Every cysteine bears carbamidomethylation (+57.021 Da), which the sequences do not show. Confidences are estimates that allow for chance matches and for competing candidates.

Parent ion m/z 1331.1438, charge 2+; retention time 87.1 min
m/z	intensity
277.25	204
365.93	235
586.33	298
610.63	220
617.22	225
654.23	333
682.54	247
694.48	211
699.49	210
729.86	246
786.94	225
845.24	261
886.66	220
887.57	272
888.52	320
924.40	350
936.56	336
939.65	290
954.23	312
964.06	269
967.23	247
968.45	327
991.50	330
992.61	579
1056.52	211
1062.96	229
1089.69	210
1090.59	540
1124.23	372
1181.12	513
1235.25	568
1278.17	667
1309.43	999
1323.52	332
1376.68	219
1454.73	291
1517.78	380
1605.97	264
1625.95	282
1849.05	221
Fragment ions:
| m/z | ion |
|---|---|
| 991.50 | y8 |
| 1090.59 | y9 |
| 1605.97 | y14 |
| 924.40 | y17²⁺ |
| 586.33 | b6 |
| 699.49 | b7 |
| 1056.52 | b11 |
| 729.86 | y13-H2O²⁺ |
| 682.54 | b7-NH3 |
| 967.23 | b10-H2O |
| 968.45 | b10-NH3 |
Top candidate: DADGKVIDGNAETGVEVPDVWTFAR (0.90)
Modified residues: none; Share of listed intensity explained: 25%; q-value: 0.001; Order not fixed by the main ion series: D1-V6, G9-A11, E12-E16, P18-R25

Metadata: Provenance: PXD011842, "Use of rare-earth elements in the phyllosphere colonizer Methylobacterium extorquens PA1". Sample species: Methylorubrum extorquens PA1. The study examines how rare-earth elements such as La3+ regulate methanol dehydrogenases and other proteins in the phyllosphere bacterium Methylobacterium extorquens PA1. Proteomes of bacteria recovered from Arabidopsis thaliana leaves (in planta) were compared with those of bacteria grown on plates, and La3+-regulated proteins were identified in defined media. Experimental condition: strain: PA1; material: bacterial cells. The peptides come from proteins digested with trypsin. Run on Orbitrap Fusion, fragmented with HCD. Fragments were measured at unit resolution, so match them within 0.5 m/z.